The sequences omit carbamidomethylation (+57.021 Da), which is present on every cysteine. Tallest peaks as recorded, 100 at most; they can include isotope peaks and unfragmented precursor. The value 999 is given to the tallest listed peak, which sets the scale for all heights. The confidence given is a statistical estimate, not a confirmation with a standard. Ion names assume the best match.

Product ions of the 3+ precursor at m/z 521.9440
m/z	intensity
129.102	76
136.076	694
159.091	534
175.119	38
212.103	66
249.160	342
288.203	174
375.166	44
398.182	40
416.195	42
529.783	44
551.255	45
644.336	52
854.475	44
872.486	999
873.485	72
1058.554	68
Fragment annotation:
| m/z | ion |
|---|---|
| 175.119 | y1 +R |
| 288.203 | y2 +L |
| 872.486 | y7 |
| 1058.554 | y8 +W |
| 529.783 | y8++ |
| 644.336 | y11++ +GTA |
| 854.475 | y7-H2O |
| 249.160 | a2 |
| 416.195 | int(GTAW) |
| 136.076 | Imm-Y |
| 159.091 | Imm-W |
| 873.485 | y7 iso1 |
Best hit: IYGTAWPTKEELR (confidence 0.90)
PTMs: none | Molecular formula: C72H110N18O21 | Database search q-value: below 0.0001 | From protein: Threonine--tRNA ligase (thrS, A0AAD3X8C7) | Location: 218-230 | Precursor neutral mass: 1562.810 Da

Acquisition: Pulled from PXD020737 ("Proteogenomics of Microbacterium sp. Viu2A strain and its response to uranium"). The sample was obtained from Microbacterium sp. Sample details: strain: Viu2A. The proteins were cleaved with trypsin. Instrument used: Q Exactive HF.